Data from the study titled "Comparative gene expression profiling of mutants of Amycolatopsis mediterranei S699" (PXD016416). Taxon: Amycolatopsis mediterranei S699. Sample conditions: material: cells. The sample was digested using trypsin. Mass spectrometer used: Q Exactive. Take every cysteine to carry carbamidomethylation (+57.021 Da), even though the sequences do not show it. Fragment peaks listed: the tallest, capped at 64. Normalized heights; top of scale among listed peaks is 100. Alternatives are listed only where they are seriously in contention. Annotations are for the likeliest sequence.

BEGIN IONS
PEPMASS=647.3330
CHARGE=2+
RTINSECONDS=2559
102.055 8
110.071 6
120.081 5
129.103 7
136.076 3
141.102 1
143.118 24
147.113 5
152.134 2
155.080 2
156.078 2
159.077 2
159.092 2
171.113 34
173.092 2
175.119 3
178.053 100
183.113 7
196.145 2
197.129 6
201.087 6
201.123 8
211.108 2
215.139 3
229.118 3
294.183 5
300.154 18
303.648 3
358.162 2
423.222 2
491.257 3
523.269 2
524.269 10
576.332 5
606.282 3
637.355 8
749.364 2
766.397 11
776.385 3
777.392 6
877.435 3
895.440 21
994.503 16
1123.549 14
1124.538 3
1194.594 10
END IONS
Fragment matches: imm E = 102.06; imm F = 120.08; y1-H2O = 129.10; a2 = 143.12; y1 = 147.11; b2 = 171.11; internal AE-CO = 173.09; internal LT-H2O = 197.13; internal AE = 201.09; internal EV-CO = 201.12; internal EV-H2O = 211.11; internal LT = 215.14; internal EV = 229.12; y2 = 294.18; b3 = 300.15; internal EVE = 358.16; y3 = 423.22; y4 = 524.27; y5 = 637.36; y6-NH3 = 749.36; y6 = 766.40; y7-H2O = 877.44; y7 = 895.44; y8 = 994.50; y9 = 1123.55; y10 = 1194.59
First choice: VAEVEELTEFK (prob. 99%)
Modified residues: none | Molecular formula: C58H92N12O21 | Calculated mass: 1292.6500 Da | Share of listed intensity explained: 60% | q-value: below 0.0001 | Protein: Phenylalanine--tRNA ligase beta subunit (pheT, A0A9R0UB49) | Protein positions: 52-62 | Species: Amycolatopsis mediterranei | Observed mass: 1292.651 Da | Residues the ladder does not order: none